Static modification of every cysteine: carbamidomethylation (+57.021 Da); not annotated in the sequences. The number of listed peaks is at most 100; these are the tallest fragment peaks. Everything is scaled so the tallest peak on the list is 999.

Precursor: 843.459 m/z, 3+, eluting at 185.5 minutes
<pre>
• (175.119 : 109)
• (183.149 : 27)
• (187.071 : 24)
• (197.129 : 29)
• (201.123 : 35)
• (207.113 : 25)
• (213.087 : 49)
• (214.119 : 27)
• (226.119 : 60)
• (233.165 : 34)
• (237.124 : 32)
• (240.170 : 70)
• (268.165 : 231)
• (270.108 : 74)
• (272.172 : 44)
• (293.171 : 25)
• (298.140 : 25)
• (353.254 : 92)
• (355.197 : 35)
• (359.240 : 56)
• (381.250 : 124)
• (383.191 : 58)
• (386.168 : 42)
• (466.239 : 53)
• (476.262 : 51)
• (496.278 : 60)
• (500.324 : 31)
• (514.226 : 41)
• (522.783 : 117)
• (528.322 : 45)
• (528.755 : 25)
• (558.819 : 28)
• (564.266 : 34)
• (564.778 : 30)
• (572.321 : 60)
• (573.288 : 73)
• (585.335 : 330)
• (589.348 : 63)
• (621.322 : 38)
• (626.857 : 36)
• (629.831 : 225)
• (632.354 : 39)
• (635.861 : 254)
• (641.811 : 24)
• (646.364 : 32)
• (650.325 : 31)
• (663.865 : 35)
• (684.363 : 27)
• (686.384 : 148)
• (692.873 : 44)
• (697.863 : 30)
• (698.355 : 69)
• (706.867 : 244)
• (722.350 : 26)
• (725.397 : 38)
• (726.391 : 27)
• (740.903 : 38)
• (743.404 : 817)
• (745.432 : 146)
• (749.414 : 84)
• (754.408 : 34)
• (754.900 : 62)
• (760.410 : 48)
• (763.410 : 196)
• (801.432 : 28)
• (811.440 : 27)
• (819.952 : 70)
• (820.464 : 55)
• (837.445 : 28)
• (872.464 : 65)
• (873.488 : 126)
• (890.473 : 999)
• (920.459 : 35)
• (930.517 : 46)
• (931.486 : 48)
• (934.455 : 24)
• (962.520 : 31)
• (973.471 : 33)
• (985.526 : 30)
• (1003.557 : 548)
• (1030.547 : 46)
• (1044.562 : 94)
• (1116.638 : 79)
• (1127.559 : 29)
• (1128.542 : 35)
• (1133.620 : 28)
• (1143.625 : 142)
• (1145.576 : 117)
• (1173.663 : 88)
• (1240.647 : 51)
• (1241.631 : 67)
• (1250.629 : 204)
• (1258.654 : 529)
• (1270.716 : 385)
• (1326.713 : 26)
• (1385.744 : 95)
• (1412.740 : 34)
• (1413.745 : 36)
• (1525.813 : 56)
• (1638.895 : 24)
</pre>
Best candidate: LPQHLGVQGNVDPGLLFGTPEAIR
Probability correct: 0.99
Chemical formula: C114H182N32O33
Monoisotopic mass: 2527.3547 Da
Share of listed intensity explained: 80%
Cleavages seen: 18 of 23
Measured neutral mass: 2527.355 Da
Order not shown by the fragments: L1-H4, P20-E21, A22-I23
Annotated peaks: 175.119 y1 | 359.240 y3 | 585.335 y5 | 293.171 y5++ | 686.384 y6 | 743.404 y7 | 890.473 y8 | 1003.557 y9 | 1116.638 y10 | 558.819 y10++ | 1173.663 y11 | 1270.716 y12 | 635.861 y12++ | 1385.744 y13 | 476.262 b4 | 589.348 b5 | 646.364 b6 | 745.432 b7 | 873.488 b8 | 930.517 b9 | 1044.562 b10 | 522.783 b10++ | 1143.625 b11 | 572.321 b11++ | 1258.654 b12 | 629.831 b12++ | 1412.740 b14 | 706.867 b14++ | 1525.813 b15 | 763.410 b15++ | 1638.895 b16 | 819.952 b16++ | 725.397 y7-H2O | 872.464 y8-H2O | 626.857 y12-H2O++ | 684.363 y13-H2O++ | 1240.647 b12-H2O | 1241.631 b12-NH3 | 621.322 b12-NH3++ | 697.863 b14-H2O++ | 698.355 b14-NH3++ | 754.408 b15-H2O++ | 754.900 b15-NH3++ | 811.440 b16-NH3++ | 183.149 a2 | 213.087 int(DP) | 214.119 int(NV) | 226.119 int(PQ) | 268.165 int(PGL) | 270.108 int(DPG) | 298.140 int(PEA) | 381.250 int(PGLL) | 383.191 int(DPGL) | 386.168 int(GNVD) | 528.322 int(PGLLF) | 632.354 int(PQHLGV) | 1413.745 b14 isotope

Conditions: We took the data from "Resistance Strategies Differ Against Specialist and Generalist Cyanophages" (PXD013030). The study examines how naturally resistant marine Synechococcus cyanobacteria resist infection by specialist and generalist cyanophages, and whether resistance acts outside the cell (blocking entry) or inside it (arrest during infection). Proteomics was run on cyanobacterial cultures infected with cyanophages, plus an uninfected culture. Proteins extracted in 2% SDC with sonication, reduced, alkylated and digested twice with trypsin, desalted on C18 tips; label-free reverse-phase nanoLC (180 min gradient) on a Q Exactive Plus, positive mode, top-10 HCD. Conditions of this sample: organism: Synechococcus; treatment: cyanophage infection. enzyme=trypsin. The method of fragmentation was HCD.